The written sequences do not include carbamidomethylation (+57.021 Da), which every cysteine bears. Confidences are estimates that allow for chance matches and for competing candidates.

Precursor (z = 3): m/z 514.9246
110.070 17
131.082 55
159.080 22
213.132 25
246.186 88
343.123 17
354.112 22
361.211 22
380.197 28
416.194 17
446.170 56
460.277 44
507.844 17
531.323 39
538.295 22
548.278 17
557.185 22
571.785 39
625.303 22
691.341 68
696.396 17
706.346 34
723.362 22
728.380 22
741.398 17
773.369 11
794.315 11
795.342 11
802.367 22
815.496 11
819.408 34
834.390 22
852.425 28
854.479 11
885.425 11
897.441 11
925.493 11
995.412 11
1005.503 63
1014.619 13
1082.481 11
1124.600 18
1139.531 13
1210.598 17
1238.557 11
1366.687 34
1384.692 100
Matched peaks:
361.211  y3
460.277  y4
531.323  y5
691.341  y6
819.408  y7
1005.503  y9
571.785  y10 2+
1384.692  y12
728.380  y13 2+
625.303  b6
852.425  b8
802.367  y7-NH3
1366.687  y12-H2O
706.346  b7-H2O
995.412  b9-NH3
131.082  a2
380.197  int LEH
446.170  int CAVD
110.070  imm H
Assignment: SALEHSVQCAVDVK
P(correct): 99%
Chemical formula: C64H107N19O23S; Monoisotopic mass: 1541.7508 Da; Precursor error: +0.8 ppm; Share of listed intensity explained: 59%; Bond coverage: 10 of 13; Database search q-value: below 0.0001; From protein: Catalase (Cat, P24270); Protein positions: 417-430; Organism: Mus musculus

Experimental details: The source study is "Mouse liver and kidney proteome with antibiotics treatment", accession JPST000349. The sample derives from Mus musculus. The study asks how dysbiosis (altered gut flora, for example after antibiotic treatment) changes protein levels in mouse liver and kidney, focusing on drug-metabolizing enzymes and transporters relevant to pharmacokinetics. Sample details: material: liver. Proteins were cut into peptides with trypsin. Acquisition was done on TripleTOF 5600.